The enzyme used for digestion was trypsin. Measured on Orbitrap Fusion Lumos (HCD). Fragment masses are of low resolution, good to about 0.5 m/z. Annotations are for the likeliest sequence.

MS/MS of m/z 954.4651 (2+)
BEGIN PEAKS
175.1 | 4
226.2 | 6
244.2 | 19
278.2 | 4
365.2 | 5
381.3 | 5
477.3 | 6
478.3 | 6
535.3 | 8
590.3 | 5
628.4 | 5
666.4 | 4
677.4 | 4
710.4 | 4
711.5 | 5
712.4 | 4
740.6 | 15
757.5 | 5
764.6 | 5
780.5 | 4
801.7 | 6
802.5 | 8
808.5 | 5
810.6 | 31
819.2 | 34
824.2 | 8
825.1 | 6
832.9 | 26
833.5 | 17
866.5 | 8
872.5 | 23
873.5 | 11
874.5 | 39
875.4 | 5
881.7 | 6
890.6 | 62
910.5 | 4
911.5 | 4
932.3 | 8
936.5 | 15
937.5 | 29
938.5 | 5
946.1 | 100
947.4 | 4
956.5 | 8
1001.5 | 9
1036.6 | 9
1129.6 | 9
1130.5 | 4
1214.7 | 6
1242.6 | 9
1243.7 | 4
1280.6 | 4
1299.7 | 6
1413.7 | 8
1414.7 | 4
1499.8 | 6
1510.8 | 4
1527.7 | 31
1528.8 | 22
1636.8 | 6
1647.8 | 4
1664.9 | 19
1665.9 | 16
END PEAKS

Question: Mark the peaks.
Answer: 226.2 y2-H2O, 244.2 y2, 381.3 y3, 477.3 y4-H2O, 628.4 b6, 666.4 y6, 757.5 b7, 832.9 b15++, 872.5 b8, 873.5 b8 iso1, 1001.5 b9, 1036.6 y9, 1129.6 b10, 1130.5 b10 iso1, 1214.7 a11, 1242.6 b11, 1243.7 b11 iso1, 1280.6 y11, 1299.7 b12, 1413.7 b13, 1414.7 b13 iso1, 1499.8 a14, 1510.8 b14-NH3, 1527.7 b14, 1528.8 b14 iso1, 1636.8 a15, 1647.8 b15-NH3, 1664.9 b15, 1665.9 b15 iso1

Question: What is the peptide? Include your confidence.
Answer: RGTALEEDEQLGNNHPK, very strong

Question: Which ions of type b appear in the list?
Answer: b6, b7, b8, b9, b10, b11, b12, b13, b14 and b15.

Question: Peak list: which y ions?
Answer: y2, y3, y6, y9 and y11.

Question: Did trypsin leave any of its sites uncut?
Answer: 1 found, after R1.